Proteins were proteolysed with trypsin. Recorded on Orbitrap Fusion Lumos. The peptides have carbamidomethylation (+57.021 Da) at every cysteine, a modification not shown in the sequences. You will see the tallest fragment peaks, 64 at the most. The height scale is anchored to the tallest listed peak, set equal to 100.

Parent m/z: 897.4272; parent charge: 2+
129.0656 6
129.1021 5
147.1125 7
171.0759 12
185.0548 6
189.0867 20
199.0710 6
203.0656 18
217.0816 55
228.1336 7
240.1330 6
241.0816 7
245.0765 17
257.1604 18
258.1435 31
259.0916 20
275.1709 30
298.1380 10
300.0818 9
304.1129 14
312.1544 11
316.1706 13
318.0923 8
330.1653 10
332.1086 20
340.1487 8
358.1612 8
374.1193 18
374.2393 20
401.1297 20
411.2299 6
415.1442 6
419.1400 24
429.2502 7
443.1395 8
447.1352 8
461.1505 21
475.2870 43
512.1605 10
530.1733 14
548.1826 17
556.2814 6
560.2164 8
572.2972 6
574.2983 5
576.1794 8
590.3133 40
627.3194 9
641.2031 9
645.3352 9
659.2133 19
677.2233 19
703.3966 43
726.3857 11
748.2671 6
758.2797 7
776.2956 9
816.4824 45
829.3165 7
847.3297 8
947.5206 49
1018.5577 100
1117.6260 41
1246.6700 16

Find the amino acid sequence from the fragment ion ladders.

Precursor at m/z 897.4272 and 2+, hence neutral mass 1792.840 Da.

Take water plus a proton (19.018) as the start and read the y series from the C-terminus:
y1 147.1125: +128.0947 = K
y2 275.1709: +128.0584 = Q
y3 374.2393: +99.0684 = V
y4 475.2870: +101.0477 = T
y5 590.3133: +115.0263 = D
y6 703.3966: +113.0833 = L/I
y7 816.4824: +113.0858 = L/I
y8 947.5206: +131.0382 = M
y9 1018.5577: +71.0371 = A
y10 1117.6260: +99.0683 = V
y11 1246.6700: +129.0440 = E
Beyond the last y ion, up to the whole peptide (MH+): 547.18 = a gap, left open

Beginning at a proton (1.007), read the b ions from the N-terminus:
b2 217.0816: +216.0743 = tentatively D + T, or E + S, order unknown
b3 304.1129: +87.0313 = S
b4 419.1400: +115.0271 = D
b5 548.1826: +129.0426 = E
b6 677.2233: +129.0407 = E
b7 776.2956: +99.0723 = V
b8 847.3297: +71.0341 = A

These steps get as far as {216.0743}SDEEVAMLLDTVQK, leaving the gaps open. Any L could be I.

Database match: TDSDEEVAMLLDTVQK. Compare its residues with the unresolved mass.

Gap 216.0743 -> TD (216.075)
Its calculated mass is 1792.840 Da, and the precursor gives 1792.840.

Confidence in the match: 99%
Interpreted peaks: 129.1021: y1-H2O; 147.1125: y1; 185.0548: internal DS-H2O; 189.0867: a2; 199.0710: b2-H2O; 203.0656: internal DS; 217.0816: b2; 228.1336: internal VQ; 241.0816: internal EE-H2O; 245.0765: internal DE; 257.1604: y2-H2O; 258.1435: y2-NH3; 259.0916: internal EE; 275.1709: y2; 300.0818: internal DSD-H2O; 304.1129: b3; 312.1544: internal LDT-H2O; 316.1706: internal AML; 318.0923: internal DSD; 330.1653: internal LDT; 332.1086: internal SDE; 340.1487: internal EEV-H2O; 358.1612: internal EEV; 374.1193: internal DEE; 374.2393: y3; 401.1297: b4-H2O; 419.1400: b4; 429.2502: internal AMLL; 447.1352: internal DSDE; 461.1505: internal SDEE; 475.2870: y4; 530.1733: b5-H2O; 548.1826: b5; 572.2972: y5-H2O; 590.3133: y5; 659.2133: b6-H2O; 677.2233: b6; 703.3966: y6; 758.2797: b7-H2O; 776.2956: b7; 816.4824: y7; 829.3165: b8-H2O; 847.3297: b8; 947.5206: y8; 1018.5577: y9; 1117.6260: y10; 1246.6700: y11